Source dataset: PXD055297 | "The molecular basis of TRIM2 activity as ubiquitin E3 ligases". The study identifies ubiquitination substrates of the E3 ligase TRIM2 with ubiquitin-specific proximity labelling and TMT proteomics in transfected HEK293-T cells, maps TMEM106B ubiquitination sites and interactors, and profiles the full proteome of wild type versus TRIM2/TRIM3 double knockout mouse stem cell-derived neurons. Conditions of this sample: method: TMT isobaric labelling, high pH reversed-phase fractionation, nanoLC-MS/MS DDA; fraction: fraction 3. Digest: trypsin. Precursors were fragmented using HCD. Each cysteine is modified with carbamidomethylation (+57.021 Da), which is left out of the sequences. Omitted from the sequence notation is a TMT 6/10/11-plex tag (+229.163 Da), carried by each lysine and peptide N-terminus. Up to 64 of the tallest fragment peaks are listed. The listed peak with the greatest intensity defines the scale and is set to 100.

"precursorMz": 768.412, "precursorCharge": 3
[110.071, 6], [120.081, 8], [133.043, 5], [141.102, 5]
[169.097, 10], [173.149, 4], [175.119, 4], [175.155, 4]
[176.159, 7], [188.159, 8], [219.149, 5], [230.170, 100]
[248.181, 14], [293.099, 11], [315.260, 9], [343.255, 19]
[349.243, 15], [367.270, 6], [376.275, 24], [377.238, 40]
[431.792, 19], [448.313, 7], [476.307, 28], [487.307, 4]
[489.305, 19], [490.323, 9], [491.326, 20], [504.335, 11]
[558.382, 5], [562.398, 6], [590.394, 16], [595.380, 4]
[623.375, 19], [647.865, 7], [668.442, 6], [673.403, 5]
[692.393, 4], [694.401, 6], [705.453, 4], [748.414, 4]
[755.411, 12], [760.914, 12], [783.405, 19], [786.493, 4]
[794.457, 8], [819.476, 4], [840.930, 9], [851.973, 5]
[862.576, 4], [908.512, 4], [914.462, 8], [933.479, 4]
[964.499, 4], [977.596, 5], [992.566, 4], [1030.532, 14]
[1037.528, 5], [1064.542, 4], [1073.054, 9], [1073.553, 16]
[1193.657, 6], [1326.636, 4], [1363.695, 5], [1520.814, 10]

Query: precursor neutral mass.
It is 2302.214 Da, since (m/z − 1.00728) × 3 gives that value.

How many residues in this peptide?
13 residues.

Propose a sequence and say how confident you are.
FVFCPETTDDEKK
Estimated confidence: secure

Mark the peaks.
| m/z | ion |
|---|---|
| 120.08 | Imm-F |
| 133.04 | Imm-C(cam) |
| 230.17 | whole tag |
| 349.24 | a1+ |
| 367.27 | y2++ |
| 376.28 | y1+ |
| 377.24 | b1+ |
| 431.79 | y3++ |
| 448.31 | a2+ |
| 476.31 | b2+ |
| 489.31 | y4++ |
| 595.38 | a3+ |
| 623.38 | b3+ |
| 647.87 | y7++ |
| 755.41 | a4+ |
| 760.91 | y9++ |
| 783.41 | b4+ |
| 840.93 | y10++ |
| 862.58 | y3+ |
| 914.46 | y11++ |
| 977.60 | y4+ |
| 1520.81 | y9+ |

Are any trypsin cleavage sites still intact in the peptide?
Cleavage was missed after K12, for a total of 1.